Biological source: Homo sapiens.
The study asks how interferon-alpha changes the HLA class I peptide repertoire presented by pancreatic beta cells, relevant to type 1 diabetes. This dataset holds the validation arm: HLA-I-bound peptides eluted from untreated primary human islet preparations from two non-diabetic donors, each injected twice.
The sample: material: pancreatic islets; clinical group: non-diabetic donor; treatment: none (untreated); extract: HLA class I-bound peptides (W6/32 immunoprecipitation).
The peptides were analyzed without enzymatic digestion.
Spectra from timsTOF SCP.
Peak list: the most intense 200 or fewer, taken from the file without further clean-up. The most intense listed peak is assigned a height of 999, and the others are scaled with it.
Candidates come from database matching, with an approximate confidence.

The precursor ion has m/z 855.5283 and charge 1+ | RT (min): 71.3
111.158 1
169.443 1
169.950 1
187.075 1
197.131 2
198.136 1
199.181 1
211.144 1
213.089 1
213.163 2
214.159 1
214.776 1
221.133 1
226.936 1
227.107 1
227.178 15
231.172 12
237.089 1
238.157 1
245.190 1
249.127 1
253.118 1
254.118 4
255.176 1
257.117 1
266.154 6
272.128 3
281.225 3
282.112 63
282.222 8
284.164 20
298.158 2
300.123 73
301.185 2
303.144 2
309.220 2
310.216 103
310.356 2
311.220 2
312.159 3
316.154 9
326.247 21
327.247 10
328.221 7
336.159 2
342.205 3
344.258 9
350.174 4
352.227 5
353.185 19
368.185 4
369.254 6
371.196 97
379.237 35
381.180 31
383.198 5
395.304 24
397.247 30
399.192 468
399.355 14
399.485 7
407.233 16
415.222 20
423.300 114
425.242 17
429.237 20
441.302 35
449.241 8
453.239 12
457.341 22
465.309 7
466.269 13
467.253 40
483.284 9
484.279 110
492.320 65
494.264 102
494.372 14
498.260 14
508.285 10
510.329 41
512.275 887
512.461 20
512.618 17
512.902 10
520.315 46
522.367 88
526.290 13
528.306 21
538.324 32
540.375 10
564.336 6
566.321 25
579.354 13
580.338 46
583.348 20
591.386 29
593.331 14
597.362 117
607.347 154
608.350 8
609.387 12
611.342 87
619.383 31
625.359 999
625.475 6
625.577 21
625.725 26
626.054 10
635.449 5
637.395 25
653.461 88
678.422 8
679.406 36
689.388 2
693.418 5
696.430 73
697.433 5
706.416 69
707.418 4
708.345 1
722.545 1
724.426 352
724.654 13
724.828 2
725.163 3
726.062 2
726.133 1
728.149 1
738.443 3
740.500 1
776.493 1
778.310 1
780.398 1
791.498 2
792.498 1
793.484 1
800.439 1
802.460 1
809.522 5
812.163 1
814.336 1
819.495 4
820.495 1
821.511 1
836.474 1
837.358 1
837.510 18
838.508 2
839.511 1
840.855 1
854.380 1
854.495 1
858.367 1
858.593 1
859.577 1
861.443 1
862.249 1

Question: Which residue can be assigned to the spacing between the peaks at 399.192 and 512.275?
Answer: The match is leucine or isoleucine (L/I): gap 113.083, residue mass 113.084.

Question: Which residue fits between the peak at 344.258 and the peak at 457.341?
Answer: Taking the difference yields 113.083, in agreement with leucine or isoleucine (L/I), residue mass 113.084.

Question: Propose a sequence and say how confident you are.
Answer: DSPVLLVI, probability 99%

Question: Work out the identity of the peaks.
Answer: {"197.131": "internal PV", "198.136": "internal PV+i", "199.181": "internal LL-28", "213.163": "y(2)-18", "227.178": "internal LL", "231.172": "y(2)", "266.154": "internal SPV-18", "272.128": "a(3)", "284.164": "internal SPV", "300.123": "b(3)", "310.216": "internal PVL", "311.220": "internal PVL+i", "326.247": "y(3)-18", "327.247": "y(3)-18+i", "344.258": "y(3)", "371.196": "a(4)", "381.180": "b(4)-18", "397.247": "internal SPVL", "399.192": "b(4)", "423.300": "internal PVLL", "457.341": "y(4)", "484.279": "a(5)", "494.264": "b(5)-18", "512.275": "b(5)", "522.367": "internal PVLLV", "597.362": "a(6)", "607.347": "b(6)-18", "608.350": "b(6)-18+i", "625.359": "b(6)", "653.461": "y(6)", "696.430": "a(7)", "697.433": "a(7)+i", "706.416": "b(7)-18", "707.418": "b(7)-18+i", "724.426": "b(7)", "740.500": "y(7)", "837.510": "precursor-18", "838.508": "precursor-18+i", "839.511": "precursor-18+2i"}

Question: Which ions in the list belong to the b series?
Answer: b3, b4, b5, b6 and b7.

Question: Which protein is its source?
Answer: Nuclear receptor coactivator 7 (NCOA7, Q8NI08), residues 828 to 835.